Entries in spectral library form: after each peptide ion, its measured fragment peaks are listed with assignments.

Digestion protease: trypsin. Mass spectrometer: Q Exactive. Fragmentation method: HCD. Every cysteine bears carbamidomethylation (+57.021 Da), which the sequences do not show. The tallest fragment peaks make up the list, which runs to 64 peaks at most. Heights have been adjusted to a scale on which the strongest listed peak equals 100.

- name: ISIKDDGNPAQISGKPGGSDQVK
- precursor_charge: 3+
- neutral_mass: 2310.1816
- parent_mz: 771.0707
Peak	m/z	relative abundance	Annotation
1	129.10	83	y1-H2O
2	130.09	7	y1-NH3
3	141.10	4
4	147.11	12	y1
5	173.13	10	a2
6	186.12	21	internal GK
7	201.12	13	b2
8	242.19	7	internal IK
9	246.18	7	y2
10	273.15	12	internal SGK
11	296.20	5	b3-H2O
12	297.16	18	internal PAQ
13	356.23	4	y3-H2O
14	357.22	4	y3-NH3
15	374.24	6	y3
16	394.20	6	y8^2
17	414.16	7	internal PGGSD
18	422.21	6	b8^2
19	470.74	6	b9^2
20	492.26	7
21	506.26	8	b10^2
22	513.20	8
23	530.21	4
24	530.29	4
25	542.23	4
26	557.33	6	b5
27	570.29	7	b11^2
28	586.82	5	y12^2
29	641.29	9
30	643.30	4
31	650.85	4	y13^2
32	666.67	4
33	667.00	8
34	672.35	4	b6
35	682.39	4
36	690.34	5	y7
37	704.36	5	y21^3
38	727.70	4
39	733.37	10	y22^3
40	734.89	11	y15^2
41	769.38	5	y8-H2O
42	787.39	100	y8
43	811.37	6
44	814.37	5
45	820.42	8	y17^2
46	826.40	10	b8-NH3
47	843.42	49	b8
48	877.93	5	y18^2
49	913.44	7
50	915.48	4	y9
51	927.46	6
52	935.45	13	y19^2
53	939.45	4
54	972.51	19	y10
55	999.49	14	y20^2
56	1011.51	10	b10
57	1026.49	7
58	1059.54	38	y11
59	1139.59	11
60	1140.58	5
61	1172.63	21	y12
62	1252.65	5	b12
63	1283.67	6	y13-NH3
64	1301.71	4
$$$$
ID confidence: near certain

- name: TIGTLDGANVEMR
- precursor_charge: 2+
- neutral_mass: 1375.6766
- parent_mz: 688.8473
Peak	m/z	relative abundance	Annotation
1	110.07	2
2	120.08	3
3	129.10	5
4	130.09	2
5	136.08	6
6	142.12	3
7	143.12	7	internal IG-CO
8	147.11	4
9	159.08	4	internal GT
10	169.13	3
11	171.11	4	internal IG
12	175.12	9	y1
13	187.14	100	a2
14	197.13	3	b2-H2O
15	201.12	3
16	208.03	2
17	208.05	2
18	210.11	5
19	215.14	22	b2
20	225.12	2
21	226.15	2
22	228.13	4
23	234.14	5
24	243.13	5
25	254.15	8	b3-H2O
26	272.16	8	b3
27	301.91	2
28	306.16	13	y2
29	314.21	3
30	316.16	2
31	324.19	11
32	337.19	2
33	342.20	13
34	347.23	6
35	355.20	7	b4-H2O
36	361.03	3
37	369.18	2
38	373.21	3	b4
39	387.18	2
40	435.20	6	y3
41	455.28	4
42	462.24	3
43	483.08	3
44	500.08	4
45	501.09	5
46	502.08	11
47	534.27	4	y4
48	550.00	3
49	552.00	5
50	648.31	7	y5
51	649.31	2
52	719.35	5	y6
53	776.37	44	y7
54	776.54	2
55	819.46	2
56	891.40	34	y8
57	906.48	3
58	1004.48	15	y9
59	1105.52	5	y10
60	1144.54	6	y11-H2O
61	1145.52	3	y11-NH3
62	1162.26	2
63	1162.55	44	y11
64	1164.53	6
$$$$
ID confidence: near certain

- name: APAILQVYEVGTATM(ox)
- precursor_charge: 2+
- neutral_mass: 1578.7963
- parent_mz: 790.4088
Peak	m/z	relative abundance	Annotation
1	120.08	11
2	129.10	6
3	135.08	4
4	136.08	12	immonium Y
5	141.07	4	internal GT-H2O
6	141.10	8	a2
7	147.11	4
8	149.03	8
9	159.08	5	internal GT
10	166.05	100	y1
11	169.10	30	b2
12	173.09	4	internal TA
13	185.09	12
14	185.13	5	internal AI
15	203.10	13	y2-CH4SO
16	211.14	4
17	212.10	5
18	228.13	5	internal QV
19	240.13	35	b3
20	242.15	9	internal LQ
21	249.09	21	y2-H2O
22	256.13	4
23	267.10	96	y2
24	277.08	4
25	282.18	24	internal PAI
26	293.11	9	internal YE
27	313.15	6
28	320.13	19	y3-H2O
29	325.22	21	a4
30	331.16	5	internal GTAT
31	338.14	13	y3
32	339.20	6
33	341.22	8	internal LQV
34	353.22	23	b4
35	367.27	5
36	368.19	3
37	392.18	7	internal VYE
38	395.26	12	internal PAIL
39	403.16	4
40	421.17	6	y4-H2O
41	438.31	8	a5
42	460.19	11
43	466.30	13	b5
44	478.19	19	y5-H2O
45	483.33	5
46	496.20	5	y5
47	520.24	4	internal QVYE
48	523.32	13	internal PAILQ
49	559.25	4
50	577.26	6	y6-H2O
51	594.36	14	b6
52	595.27	5	y6
53	622.39	13	internal PAILQV
54	629.36	4
55	693.43	23	b7
56	746.41	4
57	856.49	7	b8
58	933.48	14
59	951.49	5
60	957.50	8
61	985.54	19	b9
62	1014.55	4
63	1084.61	4	b10
64	1085.59	4
$$$$
ID confidence: near certain

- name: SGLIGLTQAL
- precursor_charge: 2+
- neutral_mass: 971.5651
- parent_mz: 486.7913
Peak	m/z	relative abundance	Annotation
1	119.08	22
2	129.07	8
3	132.10	87	y1
4	133.09	28
5	143.12	12
6	145.06	14	b2
7	153.05	10
8	157.13	10
9	171.11	19
10	177.11	9
11	185.13	6	y2-H2O
12	187.10	32
13	195.08	13
14	199.18	8
15	200.10	9
16	203.14	34	y2
17	212.10	16
18	213.12	18
19	230.11	100
20	230.15	8	a3
21	231.12	21
22	239.15	8
23	239.18	8
24	254.15	19	internal GLT-H2O
25	258.14	99	b3
26	271.18	9
27	272.16	9	internal GLT
28	275.15	9
29	284.12	7
30	284.20	7	internal GLI
31	287.17	7
32	297.16	10
33	301.15	26	internal TQA
34	301.86	6
35	313.19	20	y3-H2O
36	315.17	20
37	325.19	9
38	326.21	14
39	327.20	6
40	331.20	10	y3
41	343.24	9	a4
42	354.16	7
43	367.23	8
44	371.23	17	b4
45	382.21	11
46	383.23	8
47	385.24	6	internal IGLT
48	400.26	21
49	410.24	17	b5-H2O
50	415.22	6	y4-NH3
51	428.25	37	b5
52	432.24	9	y4
53	436.22	7
54	439.29	7
55	453.24	9
56	454.23	7
57	471.26	11
58	511.29	9
59	513.34	9	a6
60	523.33	6	b6-H2O
61	541.33	10	b6
62	566.33	6
63	567.31	6
64	624.37	6	b7-H2O
$$$$
ID confidence: near certain

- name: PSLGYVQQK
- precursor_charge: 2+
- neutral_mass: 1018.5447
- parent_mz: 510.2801
Peak	m/z	relative abundance	Annotation
1	120.08	73
2	129.10	80	y1-H2O
3	130.09	56	y1-NH3
4	136.08	22	immonium Y
5	147.11	63	y1
6	157.10	100	a2
7	157.11	7
8	167.08	68	b2-H2O
9	173.13	15
10	185.09	96	b2
11	221.09	16	internal GY
12	228.13	22	internal VQ
13	230.15	12
14	239.11	7
15	240.10	8
16	240.13	12
17	248.16	40
18	257.12	10	internal QQ
19	257.16	20	y2-H2O
20	258.14	44	y2-NH3
21	272.17	8
22	275.17	25	y2
23	280.16	23	b3-H2O
24	320.16	12	internal GYV
25	334.18	15	internal LGY
26	337.19	7	b4-H2O
27	355.19	9	b4
28	356.19	7	internal VQQ
29	367.21	7
30	368.19	15
31	369.18	12
32	384.24	8
33	385.22	38	y3-H2O
34	386.20	52	y3-NH3
35	393.21	11
36	395.23	11
37	403.24	23
38	421.21	10	internal SLGY
39	448.22	8	internal GYVQ
40	490.26	13	a5
41	496.25	8
42	501.79	8
43	502.30	33	y4
44	513.28	57
45	518.26	14	b5
46	598.37	14
47	609.33	8
48	626.36	67
49	648.34	7	y5-NH3
50	665.36	20	y5
51	705.35	7
52	722.38	71	y6
53	745.43	45
54	773.43	49
55	830.46	11
56	835.46	43	y7
57	846.49	18
58	847.48	7
59	856.46	13
60	874.48	12
61	892.49	8
62	905.47	9	y8-NH3
63	922.50	66	y8
64	924.49	9
$$$$
ID confidence: near certain